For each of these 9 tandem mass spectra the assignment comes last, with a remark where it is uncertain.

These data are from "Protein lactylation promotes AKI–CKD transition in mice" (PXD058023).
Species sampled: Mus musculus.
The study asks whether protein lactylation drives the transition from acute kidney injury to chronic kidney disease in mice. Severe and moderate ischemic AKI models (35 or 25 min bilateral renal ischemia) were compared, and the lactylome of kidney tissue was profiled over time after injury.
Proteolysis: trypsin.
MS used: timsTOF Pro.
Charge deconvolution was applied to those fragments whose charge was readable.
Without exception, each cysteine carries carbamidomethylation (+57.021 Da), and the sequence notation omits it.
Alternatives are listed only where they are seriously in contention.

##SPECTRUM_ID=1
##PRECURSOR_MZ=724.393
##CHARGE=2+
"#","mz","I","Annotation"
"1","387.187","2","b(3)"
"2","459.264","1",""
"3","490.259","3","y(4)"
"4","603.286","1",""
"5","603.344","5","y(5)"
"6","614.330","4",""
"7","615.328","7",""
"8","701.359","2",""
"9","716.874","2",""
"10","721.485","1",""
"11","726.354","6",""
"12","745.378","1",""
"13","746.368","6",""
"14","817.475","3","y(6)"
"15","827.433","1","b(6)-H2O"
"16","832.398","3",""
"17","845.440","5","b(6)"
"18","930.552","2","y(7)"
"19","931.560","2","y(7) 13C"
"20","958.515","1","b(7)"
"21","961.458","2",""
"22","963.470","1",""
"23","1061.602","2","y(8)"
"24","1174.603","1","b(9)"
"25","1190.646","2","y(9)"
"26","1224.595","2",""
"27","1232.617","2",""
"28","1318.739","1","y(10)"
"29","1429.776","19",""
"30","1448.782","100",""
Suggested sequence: EKEMLK[+86.0368]LSEVR (prob. 40%)

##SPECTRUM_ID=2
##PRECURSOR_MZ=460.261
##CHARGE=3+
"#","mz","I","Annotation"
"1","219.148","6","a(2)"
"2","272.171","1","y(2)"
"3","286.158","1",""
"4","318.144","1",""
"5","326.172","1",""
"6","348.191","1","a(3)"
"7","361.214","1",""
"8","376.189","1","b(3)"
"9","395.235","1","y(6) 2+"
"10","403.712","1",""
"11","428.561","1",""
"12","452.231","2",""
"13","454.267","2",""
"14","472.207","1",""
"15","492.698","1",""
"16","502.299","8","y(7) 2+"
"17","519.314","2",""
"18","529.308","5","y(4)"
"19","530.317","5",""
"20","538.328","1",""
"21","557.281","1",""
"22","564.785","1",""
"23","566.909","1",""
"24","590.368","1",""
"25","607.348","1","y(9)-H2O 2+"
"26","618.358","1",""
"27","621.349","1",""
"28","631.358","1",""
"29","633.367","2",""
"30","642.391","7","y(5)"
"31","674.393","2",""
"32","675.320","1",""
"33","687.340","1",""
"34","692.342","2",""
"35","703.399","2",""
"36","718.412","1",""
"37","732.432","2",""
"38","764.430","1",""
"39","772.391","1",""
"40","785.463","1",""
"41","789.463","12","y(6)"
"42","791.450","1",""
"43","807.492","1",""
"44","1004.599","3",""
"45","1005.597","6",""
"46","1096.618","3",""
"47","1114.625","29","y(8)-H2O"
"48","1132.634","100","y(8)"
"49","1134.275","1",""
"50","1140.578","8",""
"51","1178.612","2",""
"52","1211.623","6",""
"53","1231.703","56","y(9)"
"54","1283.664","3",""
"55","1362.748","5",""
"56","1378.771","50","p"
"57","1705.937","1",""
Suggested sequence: FVEK[+86.0368]FIEKPR (prob. 90%)
Molecular formula: C66H103N15O17 | Share of listed intensity explained: 76% | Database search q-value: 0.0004 | Order not fixed by the main ion series: E7-K8, P9-R10

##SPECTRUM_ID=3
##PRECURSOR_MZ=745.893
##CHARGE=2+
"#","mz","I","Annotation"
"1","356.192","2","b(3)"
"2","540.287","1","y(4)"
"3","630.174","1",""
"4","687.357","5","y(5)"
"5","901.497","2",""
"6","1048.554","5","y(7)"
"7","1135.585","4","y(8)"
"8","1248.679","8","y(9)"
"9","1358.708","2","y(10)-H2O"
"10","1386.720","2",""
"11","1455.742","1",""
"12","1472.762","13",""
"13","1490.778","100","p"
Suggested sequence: NQISFK[+86.0368]FDHLR (prob. 90%)
Molecular formula: C68H103N19O19 | Share of listed intensity explained: 87% | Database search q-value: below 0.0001 | Organism: Mus musculus | Order not fixed by the main ion series: N1-Q2, F5-K6, D8-R11

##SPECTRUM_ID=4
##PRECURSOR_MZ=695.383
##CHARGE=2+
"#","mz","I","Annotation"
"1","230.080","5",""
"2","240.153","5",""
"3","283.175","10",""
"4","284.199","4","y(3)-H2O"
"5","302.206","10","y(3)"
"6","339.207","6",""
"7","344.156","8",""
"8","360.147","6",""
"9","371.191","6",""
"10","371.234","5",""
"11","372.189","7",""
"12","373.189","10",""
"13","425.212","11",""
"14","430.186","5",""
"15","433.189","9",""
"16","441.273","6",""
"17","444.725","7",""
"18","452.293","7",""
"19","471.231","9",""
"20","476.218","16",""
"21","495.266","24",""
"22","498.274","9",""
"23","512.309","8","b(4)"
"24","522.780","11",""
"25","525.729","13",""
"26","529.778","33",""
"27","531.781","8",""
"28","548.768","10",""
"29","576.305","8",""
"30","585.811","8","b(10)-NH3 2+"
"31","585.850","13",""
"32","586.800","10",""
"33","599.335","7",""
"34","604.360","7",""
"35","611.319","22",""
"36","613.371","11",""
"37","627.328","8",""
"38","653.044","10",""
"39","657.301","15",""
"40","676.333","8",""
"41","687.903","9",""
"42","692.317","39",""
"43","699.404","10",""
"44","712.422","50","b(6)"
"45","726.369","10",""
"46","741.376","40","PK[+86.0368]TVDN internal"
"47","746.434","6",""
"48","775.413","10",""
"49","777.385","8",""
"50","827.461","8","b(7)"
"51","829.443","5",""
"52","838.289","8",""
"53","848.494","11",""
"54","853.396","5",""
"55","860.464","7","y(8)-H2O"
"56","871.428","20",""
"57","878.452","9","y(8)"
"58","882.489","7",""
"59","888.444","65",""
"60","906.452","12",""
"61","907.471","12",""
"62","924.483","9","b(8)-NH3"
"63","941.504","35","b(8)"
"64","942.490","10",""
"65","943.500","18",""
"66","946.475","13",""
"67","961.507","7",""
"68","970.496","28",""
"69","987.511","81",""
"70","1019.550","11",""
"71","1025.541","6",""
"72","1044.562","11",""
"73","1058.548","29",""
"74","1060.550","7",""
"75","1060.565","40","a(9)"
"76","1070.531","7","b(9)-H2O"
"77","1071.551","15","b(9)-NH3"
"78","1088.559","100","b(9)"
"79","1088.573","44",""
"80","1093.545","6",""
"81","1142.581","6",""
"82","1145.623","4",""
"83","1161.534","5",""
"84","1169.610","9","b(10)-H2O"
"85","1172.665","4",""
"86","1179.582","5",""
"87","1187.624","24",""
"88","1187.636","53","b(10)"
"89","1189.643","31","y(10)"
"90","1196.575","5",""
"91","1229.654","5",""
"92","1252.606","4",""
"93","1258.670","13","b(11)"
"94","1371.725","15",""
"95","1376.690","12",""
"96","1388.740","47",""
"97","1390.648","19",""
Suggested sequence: TVPK[+86.0368]TVDNFVAL (prob. 90%)
Molecular formula: C64H104N14O20 | Share of listed intensity explained: 31% | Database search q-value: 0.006 | Organism: Mus musculus | Order not fixed by the main ion series: T1-V2, P3-K4, T5-V6

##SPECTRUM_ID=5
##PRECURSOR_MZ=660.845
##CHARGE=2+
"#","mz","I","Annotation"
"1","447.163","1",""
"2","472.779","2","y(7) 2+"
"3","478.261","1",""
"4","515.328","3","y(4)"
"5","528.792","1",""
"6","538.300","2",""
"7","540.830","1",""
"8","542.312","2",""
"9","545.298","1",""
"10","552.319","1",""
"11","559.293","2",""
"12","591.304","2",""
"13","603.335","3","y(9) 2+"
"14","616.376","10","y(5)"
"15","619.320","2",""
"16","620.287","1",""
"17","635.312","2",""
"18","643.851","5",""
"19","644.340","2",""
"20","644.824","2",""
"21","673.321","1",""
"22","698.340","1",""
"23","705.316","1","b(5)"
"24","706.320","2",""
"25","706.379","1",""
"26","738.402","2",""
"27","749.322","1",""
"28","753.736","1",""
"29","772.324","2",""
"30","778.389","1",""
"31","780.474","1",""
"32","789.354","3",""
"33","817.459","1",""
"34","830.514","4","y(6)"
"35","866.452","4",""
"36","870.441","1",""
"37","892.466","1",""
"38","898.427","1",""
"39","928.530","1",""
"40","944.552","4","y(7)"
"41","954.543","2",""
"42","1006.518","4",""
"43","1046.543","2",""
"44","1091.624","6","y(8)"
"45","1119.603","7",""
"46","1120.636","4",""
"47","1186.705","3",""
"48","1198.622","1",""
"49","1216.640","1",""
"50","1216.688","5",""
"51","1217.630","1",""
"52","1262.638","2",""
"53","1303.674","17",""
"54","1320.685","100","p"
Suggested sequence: DNFNK[+86.0368]TLNIR (prob. 40%)

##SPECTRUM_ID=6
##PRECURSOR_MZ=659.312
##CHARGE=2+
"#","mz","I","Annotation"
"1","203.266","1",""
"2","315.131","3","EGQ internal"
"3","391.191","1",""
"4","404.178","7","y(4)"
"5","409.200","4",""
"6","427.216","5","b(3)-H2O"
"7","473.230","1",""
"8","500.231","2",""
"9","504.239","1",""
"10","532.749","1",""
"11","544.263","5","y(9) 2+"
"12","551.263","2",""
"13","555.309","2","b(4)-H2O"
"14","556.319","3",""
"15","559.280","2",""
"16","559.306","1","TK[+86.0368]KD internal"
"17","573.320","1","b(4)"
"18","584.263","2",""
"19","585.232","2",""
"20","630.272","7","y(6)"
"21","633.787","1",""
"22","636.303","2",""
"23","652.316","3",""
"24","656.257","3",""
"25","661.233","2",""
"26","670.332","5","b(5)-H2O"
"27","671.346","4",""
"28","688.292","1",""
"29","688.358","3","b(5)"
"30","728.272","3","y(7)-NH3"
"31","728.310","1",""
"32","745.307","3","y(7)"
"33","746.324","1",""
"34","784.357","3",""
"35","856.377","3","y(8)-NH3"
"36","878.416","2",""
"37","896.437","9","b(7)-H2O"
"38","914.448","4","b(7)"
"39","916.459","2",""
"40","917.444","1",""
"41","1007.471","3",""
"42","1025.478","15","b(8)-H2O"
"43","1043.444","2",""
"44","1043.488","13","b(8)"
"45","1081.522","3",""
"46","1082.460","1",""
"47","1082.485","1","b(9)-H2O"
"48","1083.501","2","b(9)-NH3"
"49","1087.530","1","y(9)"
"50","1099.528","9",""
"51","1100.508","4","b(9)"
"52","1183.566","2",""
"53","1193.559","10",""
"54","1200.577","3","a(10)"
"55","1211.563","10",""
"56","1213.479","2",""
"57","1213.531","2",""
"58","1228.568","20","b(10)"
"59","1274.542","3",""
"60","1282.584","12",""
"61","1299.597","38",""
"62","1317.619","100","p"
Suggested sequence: ETK[+86.0368]KDPEEGQA (prob. 70%); or ETKK[+86.0368]DPEEGQA (prob. 20%)
The site of the modification is ambiguous.

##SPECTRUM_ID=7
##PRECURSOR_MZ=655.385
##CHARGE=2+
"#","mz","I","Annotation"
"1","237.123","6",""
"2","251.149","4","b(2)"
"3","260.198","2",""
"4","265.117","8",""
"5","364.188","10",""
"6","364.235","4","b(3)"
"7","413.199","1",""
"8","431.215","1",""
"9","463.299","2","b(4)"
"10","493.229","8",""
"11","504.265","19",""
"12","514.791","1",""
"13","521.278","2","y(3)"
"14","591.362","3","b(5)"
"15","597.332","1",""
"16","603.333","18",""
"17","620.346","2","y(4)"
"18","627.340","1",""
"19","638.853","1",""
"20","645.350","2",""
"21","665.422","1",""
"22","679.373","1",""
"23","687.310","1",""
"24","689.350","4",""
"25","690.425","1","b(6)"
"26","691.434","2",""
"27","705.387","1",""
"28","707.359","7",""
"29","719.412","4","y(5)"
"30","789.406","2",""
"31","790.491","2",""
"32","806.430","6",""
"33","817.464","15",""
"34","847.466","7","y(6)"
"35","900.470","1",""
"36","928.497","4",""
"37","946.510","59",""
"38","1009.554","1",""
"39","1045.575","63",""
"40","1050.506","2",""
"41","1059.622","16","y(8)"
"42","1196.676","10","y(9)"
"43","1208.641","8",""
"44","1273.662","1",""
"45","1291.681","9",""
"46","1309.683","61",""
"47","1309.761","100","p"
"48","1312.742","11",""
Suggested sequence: LHIVQVVCK[+86.0368]K (prob. 30%); or LHIVQVVCKK[+86.0368] (prob. 10%)
The site of the modification is ambiguous.

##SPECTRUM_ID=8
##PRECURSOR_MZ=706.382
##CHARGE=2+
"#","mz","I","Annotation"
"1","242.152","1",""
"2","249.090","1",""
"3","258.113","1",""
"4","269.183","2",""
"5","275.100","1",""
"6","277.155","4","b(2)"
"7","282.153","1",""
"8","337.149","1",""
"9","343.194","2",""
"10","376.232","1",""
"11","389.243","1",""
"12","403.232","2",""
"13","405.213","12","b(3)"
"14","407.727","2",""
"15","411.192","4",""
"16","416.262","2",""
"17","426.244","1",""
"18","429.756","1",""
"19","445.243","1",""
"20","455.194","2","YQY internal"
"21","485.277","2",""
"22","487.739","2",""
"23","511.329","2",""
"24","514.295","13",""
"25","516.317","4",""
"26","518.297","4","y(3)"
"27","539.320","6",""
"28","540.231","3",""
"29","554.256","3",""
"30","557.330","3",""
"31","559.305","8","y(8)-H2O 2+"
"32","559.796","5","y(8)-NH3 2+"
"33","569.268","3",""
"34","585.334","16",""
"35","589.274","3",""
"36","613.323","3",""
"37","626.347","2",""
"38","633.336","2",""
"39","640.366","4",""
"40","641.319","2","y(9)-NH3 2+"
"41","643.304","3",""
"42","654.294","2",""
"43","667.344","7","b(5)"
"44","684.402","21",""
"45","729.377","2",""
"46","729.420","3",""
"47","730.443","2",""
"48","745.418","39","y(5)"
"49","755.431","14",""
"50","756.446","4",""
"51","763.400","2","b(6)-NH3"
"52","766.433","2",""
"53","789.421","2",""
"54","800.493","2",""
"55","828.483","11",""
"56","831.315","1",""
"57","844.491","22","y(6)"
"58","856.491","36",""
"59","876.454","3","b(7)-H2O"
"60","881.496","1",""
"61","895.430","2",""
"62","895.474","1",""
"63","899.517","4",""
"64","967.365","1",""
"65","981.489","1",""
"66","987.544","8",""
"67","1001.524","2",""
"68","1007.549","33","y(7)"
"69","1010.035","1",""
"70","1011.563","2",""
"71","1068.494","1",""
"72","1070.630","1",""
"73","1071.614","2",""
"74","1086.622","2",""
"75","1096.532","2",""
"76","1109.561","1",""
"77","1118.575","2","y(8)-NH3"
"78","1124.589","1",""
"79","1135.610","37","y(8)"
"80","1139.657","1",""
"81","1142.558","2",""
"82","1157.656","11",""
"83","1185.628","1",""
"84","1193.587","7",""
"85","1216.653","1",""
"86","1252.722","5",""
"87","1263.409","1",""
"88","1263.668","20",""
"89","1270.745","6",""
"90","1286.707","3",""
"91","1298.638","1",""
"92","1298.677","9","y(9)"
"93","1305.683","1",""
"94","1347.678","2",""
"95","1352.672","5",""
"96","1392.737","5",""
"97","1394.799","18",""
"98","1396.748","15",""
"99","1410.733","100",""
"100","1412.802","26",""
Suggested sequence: IYQYVINK[+86.0368]ER (prob. 90%)
Molecular formula: C65H102N16O19 | Share of listed intensity explained: 29% | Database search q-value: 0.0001 | Organism: Mus musculus | Order not fixed by the main ion series: I6-N7, K8-R10

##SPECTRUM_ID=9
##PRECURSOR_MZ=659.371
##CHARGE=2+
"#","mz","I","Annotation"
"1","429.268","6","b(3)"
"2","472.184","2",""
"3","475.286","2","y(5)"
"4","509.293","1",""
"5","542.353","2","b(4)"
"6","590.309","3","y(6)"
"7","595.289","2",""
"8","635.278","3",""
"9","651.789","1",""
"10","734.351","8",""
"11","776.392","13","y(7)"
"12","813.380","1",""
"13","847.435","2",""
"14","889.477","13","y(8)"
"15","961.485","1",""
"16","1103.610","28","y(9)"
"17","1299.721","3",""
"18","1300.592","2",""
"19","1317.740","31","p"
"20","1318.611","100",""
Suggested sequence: TIK[+86.0368]IWDLASGK (prob. 90%)
Molecular formula: C61H100N14O18 | Share of listed intensity explained: 44% | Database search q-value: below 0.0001 | Organism: Mus musculus | Order not fixed by the main ion series: T1-I2, L7-K11